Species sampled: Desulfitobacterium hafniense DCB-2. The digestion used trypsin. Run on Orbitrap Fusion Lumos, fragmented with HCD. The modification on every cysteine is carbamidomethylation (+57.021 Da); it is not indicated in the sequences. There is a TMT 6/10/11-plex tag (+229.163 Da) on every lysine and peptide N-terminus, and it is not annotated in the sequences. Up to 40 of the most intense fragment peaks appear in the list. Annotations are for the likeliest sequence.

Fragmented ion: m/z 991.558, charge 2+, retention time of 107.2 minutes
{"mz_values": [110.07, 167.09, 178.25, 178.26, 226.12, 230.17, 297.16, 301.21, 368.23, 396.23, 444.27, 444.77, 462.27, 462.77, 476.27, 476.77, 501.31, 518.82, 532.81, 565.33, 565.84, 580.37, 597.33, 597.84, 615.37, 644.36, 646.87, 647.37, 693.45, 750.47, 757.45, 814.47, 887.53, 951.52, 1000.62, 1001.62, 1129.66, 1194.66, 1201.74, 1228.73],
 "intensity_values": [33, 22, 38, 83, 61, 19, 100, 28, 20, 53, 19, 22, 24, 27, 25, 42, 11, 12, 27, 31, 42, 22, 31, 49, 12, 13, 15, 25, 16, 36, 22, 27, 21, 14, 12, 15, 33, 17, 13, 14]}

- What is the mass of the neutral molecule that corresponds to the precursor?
  A neutral mass of 1981.101 Da follows from (m/z − 1.00728) × 2.

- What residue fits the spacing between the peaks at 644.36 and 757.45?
  The two peaks differ by 113.09; this matches leucine or isoleucine (L/I), residue mass 113.08.

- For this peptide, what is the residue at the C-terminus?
  Y, that is, tyrosine.

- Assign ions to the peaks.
  b1 +A at 301.21; b4 +PM[+15.9949]V at 644.36; b5 +I at 757.45; b6 +G at 814.47; b8^2 +HL at 532.81; b9^2 +E at 597.33; b10^2 +V at 646.87; b4-CH4SO at 580.37; b5-CH4SO at 693.45; b6-CH4SO at 750.47; b7-CH4SO at 887.53; b8-CH4SO at 1000.62; b9-CH4SO at 1129.66; b10-CH4SO at 1228.73; immonium H at 110.07; cleaved tag at 230.17

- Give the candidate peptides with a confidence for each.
  1. APM[+15.9949]VIGHLEVPQAVIY, probability 0.95

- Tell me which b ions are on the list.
  b1, b4, b5, b6, b8, b9 and b10.

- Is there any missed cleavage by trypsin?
  Count: 0.

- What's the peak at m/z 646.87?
  m/z 646.87 corresponds to b10^2, i.e. the first 10 residues (APMVIGHLEV), charge 2+.